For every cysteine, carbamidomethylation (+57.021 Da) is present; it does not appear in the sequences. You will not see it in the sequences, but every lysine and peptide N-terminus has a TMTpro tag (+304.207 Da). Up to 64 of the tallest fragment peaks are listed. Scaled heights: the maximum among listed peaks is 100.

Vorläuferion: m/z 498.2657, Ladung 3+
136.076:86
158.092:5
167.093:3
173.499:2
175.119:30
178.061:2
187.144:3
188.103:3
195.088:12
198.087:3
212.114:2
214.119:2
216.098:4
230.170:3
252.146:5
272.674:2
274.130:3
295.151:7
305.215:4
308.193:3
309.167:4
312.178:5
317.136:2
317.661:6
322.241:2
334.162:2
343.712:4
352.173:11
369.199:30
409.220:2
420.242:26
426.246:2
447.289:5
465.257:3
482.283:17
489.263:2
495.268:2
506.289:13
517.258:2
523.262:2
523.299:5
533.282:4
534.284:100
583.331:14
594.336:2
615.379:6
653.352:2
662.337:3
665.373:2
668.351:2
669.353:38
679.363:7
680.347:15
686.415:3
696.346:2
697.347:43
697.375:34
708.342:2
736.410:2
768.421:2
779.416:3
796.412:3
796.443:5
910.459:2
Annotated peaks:
  175.119 y1
  312.178 y2
  369.199 y3
  482.283 y4
  583.331 y5
  697.375 y6
  796.443 y7
  420.242 b1
  534.284 b2
  697.347 b3
  796.412 b4
  910.459 b5
  158.092 y1-NH3
  295.151 y2-NH3
  352.173 y3-NH3
  465.257 y4-NH3
  679.363 y6-H2O
  680.347 y6-NH3
  779.416 y7-NH3
  517.258 b2-NH3
  506.289 a2
  669.353 a3
  768.421 a4
  167.093 GH-CO internal
  188.103 NT-CO internal
  195.088 GH internal
  198.087 NT-H2O internal
  214.119 VN internal
  216.098 NT internal
  409.220 TIGH internal
  136.076 immonium Y
  305.215 intact tag
Ranked matches:
* DNYVNTIGHR [0.99]
Modifications: only the fixed ones
Molecular formula: C58[13C]7H102N18[15N]2O20
Calculated mass: 1491.7755 Da
Mass error: -0.1 ppm
Matched intensity: 85%
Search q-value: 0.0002
Taxon: Rattus norvegicus
Measured neutral mass: 1491.775 Da
Residues whose order the peaks leave open: none

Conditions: Sample source (organism): Rattus norvegicus. Experimental condition: material: whole brain. Protein digestion was performed with trypsin. Measured on Orbitrap Fusion (HCD).